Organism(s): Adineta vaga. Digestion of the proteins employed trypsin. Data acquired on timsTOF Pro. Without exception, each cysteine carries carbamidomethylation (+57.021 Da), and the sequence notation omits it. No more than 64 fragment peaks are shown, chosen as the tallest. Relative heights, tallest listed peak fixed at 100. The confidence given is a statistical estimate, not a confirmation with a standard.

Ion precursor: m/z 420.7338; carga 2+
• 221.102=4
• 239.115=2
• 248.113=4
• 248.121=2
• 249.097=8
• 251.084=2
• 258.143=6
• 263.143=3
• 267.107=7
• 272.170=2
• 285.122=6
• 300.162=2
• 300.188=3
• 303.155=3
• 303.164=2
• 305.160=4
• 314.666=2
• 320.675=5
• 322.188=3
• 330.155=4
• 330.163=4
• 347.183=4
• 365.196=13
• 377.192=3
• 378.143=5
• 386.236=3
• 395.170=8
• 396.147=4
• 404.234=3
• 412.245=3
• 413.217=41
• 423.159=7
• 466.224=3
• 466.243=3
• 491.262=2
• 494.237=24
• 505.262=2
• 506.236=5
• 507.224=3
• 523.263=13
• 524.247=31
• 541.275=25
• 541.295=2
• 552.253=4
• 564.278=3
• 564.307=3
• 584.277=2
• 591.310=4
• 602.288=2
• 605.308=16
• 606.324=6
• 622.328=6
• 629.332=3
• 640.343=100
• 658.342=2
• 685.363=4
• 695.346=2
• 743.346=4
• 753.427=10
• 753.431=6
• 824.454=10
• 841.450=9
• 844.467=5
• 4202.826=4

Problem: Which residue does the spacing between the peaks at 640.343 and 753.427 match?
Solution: The gap comes to 113.084. The residue that fits is leucine or isoleucine (L/I), residue mass 113.084.

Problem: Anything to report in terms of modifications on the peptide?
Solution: None.

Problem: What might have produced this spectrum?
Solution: SLVQHEK [99%]

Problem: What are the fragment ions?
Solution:
239.115	int. HE-28
249.097	int. HE-18
258.143	y2-18
267.107	int. HE
320.675	y5^2+
365.196	int. VQH
395.170	int. QHE
413.217	y3
494.237	int. VQHE
523.263	y4-18
524.247	y4-17
541.275	y4
622.328	y5-18
640.343	y5
753.427	y6

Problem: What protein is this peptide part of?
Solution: GAF domain-containing protein (IZO911_LOCUS17351, A0A814FFG9, Adineta steineri), residues 27 to 33 (not unique: other genes encoding it, 4).